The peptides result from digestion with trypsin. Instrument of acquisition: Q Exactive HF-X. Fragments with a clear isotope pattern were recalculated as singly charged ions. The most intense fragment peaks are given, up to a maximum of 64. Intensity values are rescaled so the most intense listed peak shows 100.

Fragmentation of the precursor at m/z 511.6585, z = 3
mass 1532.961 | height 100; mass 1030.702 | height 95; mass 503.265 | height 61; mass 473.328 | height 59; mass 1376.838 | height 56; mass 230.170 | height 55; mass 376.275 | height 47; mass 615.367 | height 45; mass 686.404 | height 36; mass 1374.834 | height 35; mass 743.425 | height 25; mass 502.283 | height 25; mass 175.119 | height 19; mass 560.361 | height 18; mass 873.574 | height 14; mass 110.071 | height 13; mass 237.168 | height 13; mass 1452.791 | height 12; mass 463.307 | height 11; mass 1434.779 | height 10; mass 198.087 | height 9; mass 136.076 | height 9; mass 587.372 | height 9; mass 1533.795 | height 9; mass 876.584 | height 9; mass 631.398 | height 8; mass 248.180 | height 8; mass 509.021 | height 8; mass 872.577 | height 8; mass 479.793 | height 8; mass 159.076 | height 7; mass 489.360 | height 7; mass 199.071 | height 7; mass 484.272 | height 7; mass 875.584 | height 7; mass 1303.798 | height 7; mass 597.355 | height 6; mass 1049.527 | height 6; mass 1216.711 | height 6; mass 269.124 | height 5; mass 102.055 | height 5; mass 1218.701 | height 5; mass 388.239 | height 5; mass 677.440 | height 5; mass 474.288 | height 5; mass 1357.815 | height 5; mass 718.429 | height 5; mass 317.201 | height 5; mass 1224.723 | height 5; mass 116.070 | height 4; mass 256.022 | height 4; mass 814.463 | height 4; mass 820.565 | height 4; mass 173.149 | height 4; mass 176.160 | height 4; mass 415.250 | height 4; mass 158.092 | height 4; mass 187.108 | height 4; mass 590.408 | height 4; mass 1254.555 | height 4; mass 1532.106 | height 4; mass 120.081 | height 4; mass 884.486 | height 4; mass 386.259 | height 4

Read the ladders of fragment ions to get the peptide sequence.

The precursor at m/z 511.6585 with charge 3+ has a neutral mass of 1531.954 Da.

From the C-terminus, the y series, with water plus one proton (19.018) as its origin:
y1 376.275: +357.257 = K(+229.16)
y2 463.307: +87.032 = S
y3 820.565: +357.258 = K(+229.16)
y5 1030.702: +210.137 = possibly L/I + P
Last y ion to whole peptide (MH+): 502.26 = possibly C(+57.02) + L/I, or S + W, after taking off the terminal +229.16

Starting from a proton (1.007), the b series reads from the N-terminus:
b1 317.201: +316.194 = S with the terminal +229.16
b2 388.239: +71.038 = A
b3 503.265: +115.026 = D

What the steps support is [TMT6plex]-SAD{210.137}K[TMT6plex]SK[TMT6plex]; they leave the rest open.

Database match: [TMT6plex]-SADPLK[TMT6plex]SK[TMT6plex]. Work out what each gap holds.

PL weighs 210.137, for the gap of 210.137.
Its calculated mass is 1531.954 Da, and the precursor gives 1531.954.

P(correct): 99%
Fragment assignments: 230.17 is cleaved tag | 317.20 is b1+ | 376.28 is y1+ | 388.24 is b2+ | 463.31 is y2+ | 503.27 is b3+ | 820.57 is y3+ | 1030.70 is y5+ | 1532.96 is p+